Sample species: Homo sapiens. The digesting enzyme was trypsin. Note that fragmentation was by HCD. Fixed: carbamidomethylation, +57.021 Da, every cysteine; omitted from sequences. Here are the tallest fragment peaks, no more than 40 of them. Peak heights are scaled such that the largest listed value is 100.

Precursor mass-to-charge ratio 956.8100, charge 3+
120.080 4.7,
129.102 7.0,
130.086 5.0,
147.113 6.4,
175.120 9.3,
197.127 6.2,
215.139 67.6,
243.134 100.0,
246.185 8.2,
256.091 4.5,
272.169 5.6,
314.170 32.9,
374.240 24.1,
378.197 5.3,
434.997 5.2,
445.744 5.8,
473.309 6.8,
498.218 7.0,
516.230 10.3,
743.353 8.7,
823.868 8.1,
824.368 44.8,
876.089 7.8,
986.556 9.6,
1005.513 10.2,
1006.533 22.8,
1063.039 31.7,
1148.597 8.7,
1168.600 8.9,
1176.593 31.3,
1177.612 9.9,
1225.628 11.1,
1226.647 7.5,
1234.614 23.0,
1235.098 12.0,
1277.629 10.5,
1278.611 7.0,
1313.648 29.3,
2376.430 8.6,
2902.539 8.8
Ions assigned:
y1-H2O	129.10
y1-NH3	130.09
y1	147.11
a2	215.14
b2	243.13
y2	246.19
b3	314.17
y4	374.24
y5	473.31
b5-H2O	498.22
b5	516.23
b8	743.35
y20^2	1005.51
y21^2	1063.04
y11	1168.60
y24^2	1176.59
y12	1225.63
y26^2	1277.63
Proposed peptides:
  LEASDGGLDSAELAAELGMEHQAVVGAVK isolated at M+1: 90%
Mods: none
Formula: C121H199N33O45S
Calculated monoisotopic mass: 2866.4019 Da
Bond coverage: 11 of 28